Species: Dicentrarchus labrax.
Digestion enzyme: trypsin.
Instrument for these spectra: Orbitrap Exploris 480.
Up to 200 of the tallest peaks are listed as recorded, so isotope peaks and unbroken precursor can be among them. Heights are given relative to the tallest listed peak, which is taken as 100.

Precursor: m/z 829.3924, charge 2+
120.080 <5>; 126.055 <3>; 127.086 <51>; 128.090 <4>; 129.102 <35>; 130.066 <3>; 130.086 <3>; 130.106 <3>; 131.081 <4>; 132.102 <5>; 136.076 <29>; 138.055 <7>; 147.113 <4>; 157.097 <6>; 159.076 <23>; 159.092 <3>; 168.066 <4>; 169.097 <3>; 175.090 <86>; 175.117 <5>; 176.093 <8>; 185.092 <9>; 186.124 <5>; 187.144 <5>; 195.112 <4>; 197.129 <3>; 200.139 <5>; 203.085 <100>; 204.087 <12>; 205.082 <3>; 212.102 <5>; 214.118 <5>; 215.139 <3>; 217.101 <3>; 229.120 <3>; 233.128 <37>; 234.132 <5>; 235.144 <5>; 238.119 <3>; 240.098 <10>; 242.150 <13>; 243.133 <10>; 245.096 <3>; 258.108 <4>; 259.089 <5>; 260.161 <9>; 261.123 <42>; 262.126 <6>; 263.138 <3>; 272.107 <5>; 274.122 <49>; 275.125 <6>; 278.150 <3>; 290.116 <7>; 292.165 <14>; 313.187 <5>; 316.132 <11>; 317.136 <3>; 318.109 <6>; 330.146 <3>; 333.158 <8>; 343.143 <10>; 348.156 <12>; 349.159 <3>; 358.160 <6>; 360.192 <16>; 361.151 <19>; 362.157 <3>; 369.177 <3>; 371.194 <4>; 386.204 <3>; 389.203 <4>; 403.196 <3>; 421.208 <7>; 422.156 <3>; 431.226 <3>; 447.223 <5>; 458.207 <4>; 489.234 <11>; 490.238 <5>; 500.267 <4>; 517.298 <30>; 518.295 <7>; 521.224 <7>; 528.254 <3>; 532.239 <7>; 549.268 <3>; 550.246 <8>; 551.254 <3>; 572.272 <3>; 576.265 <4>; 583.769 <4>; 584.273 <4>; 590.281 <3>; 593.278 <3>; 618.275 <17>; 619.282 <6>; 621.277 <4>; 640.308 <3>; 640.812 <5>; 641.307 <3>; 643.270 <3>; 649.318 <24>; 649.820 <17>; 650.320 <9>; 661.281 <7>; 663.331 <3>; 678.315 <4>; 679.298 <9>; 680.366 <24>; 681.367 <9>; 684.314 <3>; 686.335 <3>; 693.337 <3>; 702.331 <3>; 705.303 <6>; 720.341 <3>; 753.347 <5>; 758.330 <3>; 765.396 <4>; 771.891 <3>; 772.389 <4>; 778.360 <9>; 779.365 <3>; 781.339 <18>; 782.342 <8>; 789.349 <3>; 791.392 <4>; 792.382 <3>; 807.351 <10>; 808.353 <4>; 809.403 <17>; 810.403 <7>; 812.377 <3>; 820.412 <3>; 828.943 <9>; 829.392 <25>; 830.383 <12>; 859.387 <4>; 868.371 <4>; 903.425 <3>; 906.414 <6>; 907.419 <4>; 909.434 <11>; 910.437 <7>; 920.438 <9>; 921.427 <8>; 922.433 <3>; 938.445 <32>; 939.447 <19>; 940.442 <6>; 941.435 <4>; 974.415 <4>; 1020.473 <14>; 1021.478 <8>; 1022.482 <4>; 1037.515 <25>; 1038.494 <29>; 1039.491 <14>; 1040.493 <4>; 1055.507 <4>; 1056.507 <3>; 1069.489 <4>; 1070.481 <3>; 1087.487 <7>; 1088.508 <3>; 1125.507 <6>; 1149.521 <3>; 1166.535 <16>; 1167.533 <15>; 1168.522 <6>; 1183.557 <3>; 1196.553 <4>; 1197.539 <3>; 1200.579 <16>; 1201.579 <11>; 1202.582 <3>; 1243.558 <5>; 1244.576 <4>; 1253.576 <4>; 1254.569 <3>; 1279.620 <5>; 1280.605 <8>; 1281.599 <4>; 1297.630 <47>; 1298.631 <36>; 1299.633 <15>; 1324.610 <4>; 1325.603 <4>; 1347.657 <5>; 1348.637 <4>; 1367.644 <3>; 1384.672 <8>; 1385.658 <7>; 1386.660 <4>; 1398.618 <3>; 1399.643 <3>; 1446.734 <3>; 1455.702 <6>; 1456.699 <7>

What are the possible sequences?
AMASPYVEEYKEQL
Probability correct: 0.99

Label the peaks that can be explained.
b2+ = 203.085 | a2+ = 175.090 | b3+ = 274.122 | y10+ = 1297.630 | PY internal = 261.123 | PY-CO internal = 233.128 | y10+ M+1 = 1298.631 | y7+ = 938.445 | y4+ = 517.298 | imm. Y = 136.076 | y8+ = 1037.515 | p++ = 829.392 | y5+ = 680.366 | y10++ = 649.318 | AS internal = 159.076 | b4+ = 361.151 | y7+ M+1 = 939.447 | PYVEEY internal = 781.339 | y6+ = 809.403 | PYVEE internal = 618.275 | y10++ M+1 = 649.820 | y9+ = 1200.579 | PYV internal = 360.192 | y10+ M+2 = 1299.633 | YK internal = 292.165 | y2-H2O+ = 242.150 | b2+ M+1 = 204.087 | SPY internal = 348.156 | PYVE internal = 489.234 | y9+ M+1 = 1201.579 | y2-NH3+ = 243.133 | b4-H2O+ = 343.143 | EQ-H2O internal = 240.098 | y7-H2O+ = 920.438 | y5+ M+1 = 681.367 | y10++ M+2 = 650.320 | SP internal = 185.092 | y2+ = 260.161 | PYVEEY internal M+1 = 782.342 | y11+ = 1384.672 | y7-NH3+ = 921.427 | y10-NH3+ = 1280.605 | a2+ M+1 = 176.093 | a4+ = 333.158 | y6+ M+1 = 810.403 | YVEE internal = 521.224 | y12+ M+1 = 1456.699 | MAS internal = 290.116 | EYK internal = 421.208 | y12+ = 1455.702 | SP-CO internal = 157.097 | b3+ M+1 = 275.125 | PY internal M+1 = 262.126 | PYVEE internal M+1 = 619.282 | VEE internal = 358.160 | y7+ M+2 = 940.442 | MAS-H2O internal = 272.107 | YV-CO internal = 235.144 | y1+ = 132.102 | y10-H2O+ = 1279.620 | PYVE internal M+1 = 490.238 | PY-CO internal M+1 = 234.132 | SPYV internal = 447.223 | y10-NH3++ = 640.812 | y3-H2O+ = 371.194 | EQ internal = 258.108 | AS-CO internal = 131.081 | y10-NH3+ M+1 = 1281.599 | y4-NH3+ = 500.267 | y6-H2O+ = 791.392 | b5+ = 458.207 | y3+ = 389.203 | y10-NH3++ M+1 = 641.307 | b4+ M+1 = 362.157 | EEY internal = 422.156 | YKEQ internal = 549.268 | y6-NH3+ = 792.382 | y5-NH3+ = 663.331 | b7+ = 720.341 | y9+ M+2 = 1202.582 | EYK-H2O internal = 403.196 | y11-NH3+ = 1367.644 | b12+ = 1398.618 | SPY-H2O internal = 330.146 | y7-NH3+ M+1 = 922.433 | YV internal = 263.138 | y10-H2O++ = 640.308 | y9-NH3+ = 1183.557 | KEQ internal = 386.204 | VE internal = 229.120 | b7-H2O+ = 702.331 | SPY internal M+1 = 349.159

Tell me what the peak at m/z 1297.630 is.
At m/z 1297.630: y10+, corresponding to the last 10 residues (PYVEEYKEQL), charge 1+.

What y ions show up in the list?
y1, y2, y3, y4, y5, y6, y7, y8, y9, y10, y11 and y12.